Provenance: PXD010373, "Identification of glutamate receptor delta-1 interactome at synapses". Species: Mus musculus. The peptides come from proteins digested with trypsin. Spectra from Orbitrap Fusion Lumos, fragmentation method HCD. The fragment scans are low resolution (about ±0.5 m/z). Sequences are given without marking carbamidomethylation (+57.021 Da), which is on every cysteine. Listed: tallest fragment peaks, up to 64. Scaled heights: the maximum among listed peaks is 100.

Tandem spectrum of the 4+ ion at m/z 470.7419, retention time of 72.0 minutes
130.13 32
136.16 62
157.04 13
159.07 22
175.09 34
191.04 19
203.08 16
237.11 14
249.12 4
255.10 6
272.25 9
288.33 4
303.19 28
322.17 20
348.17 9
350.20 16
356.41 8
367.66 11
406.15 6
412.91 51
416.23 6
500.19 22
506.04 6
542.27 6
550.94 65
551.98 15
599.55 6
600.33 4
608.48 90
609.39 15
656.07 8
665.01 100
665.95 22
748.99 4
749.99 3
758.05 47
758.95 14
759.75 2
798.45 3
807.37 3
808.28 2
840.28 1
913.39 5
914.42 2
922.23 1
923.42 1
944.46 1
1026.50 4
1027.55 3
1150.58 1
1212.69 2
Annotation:
| m/z | ion |
|---|---|
| 175.09 | y1 |
| 303.19 | y3 |
| 356.41 | y6(2+) |
| 412.91 | y7(2+) |
| 550.94 | y9(2+) |
| 367.66 | y9(3+) |
| 608.48 | y10(2+) |
| 406.15 | y10(3+) |
| 665.01 | y11(2+) |
| 758.05 | y12(2+) |
| 203.08 | b2 |
| 157.04 | y1-18 |
| 807.37 | y7-17 |
| 656.07 | y11-18(2+) |
| 748.99 | y12-18(2+) |
| 348.17 | b3-18 |
| 136.16 | Imm-Y |
| 159.07 | Imm-W |
| 808.28 | y7-17+i |
Best hit: TTYWIDYILRHDGAR (high, 99%)
Bonds covered: 9 of 14 | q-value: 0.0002 | Protein match: 2-hydroxyacylsphingosine 1-beta-galactosyltransferase (Ugt8, Q64676) | Measured neutral mass: 1878.938 Da | Order not shown by the fragments: Y7-I8, R10-D12, G13-A14